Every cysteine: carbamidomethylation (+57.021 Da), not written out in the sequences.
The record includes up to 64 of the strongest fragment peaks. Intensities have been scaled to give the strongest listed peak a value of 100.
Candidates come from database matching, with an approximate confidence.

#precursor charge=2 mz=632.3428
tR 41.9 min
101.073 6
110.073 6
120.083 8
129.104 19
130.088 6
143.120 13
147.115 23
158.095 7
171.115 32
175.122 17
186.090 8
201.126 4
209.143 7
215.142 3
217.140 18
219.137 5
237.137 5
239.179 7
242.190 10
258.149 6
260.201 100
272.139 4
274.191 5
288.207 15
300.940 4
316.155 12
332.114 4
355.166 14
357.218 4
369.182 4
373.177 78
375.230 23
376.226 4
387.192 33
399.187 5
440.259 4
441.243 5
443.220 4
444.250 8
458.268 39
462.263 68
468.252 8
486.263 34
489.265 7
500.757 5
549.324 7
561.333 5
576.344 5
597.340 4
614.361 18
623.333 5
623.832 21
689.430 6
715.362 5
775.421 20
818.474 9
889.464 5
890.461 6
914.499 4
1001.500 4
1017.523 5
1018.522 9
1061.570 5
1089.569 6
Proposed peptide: NAFRPEFLNR - 90%
Calculated mass: 1262.6520 Da; Precursor mass error: +15.1 ppm; Neutral mass: 1262.671 Da; Order not shown by the fragments: N1-A2, F3-R4, P5-E6, F7-N9
Fragment matches:
y1	175.12
y4	549.32
y6	775.42
b2	186.09
b4	489.27
b6	715.36
b9	1089.57
y2-NH3	272.14
y7-NH3	914.50
y8-NH3	1061.57
a2	158.10
prec-H2O 2+	623.33
prec-NH3 2+	623.83
imm(F)	120.08
Likely interfering peptide: ESDIELTVAGTK [z=2] - y1 147.12, b3 332.11, y4 376.23, y6 576.34, y7 689.43, y8 818.47

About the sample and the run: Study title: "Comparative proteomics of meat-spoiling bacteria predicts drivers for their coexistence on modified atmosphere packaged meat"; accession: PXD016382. The sample: material: bacterial cells; medium: meat simulation medium; time: exponential growth phase. Proteolysis was carried out with trypsin. Recorded with HCD fragmentation (instrument: Q Exactive HF-X).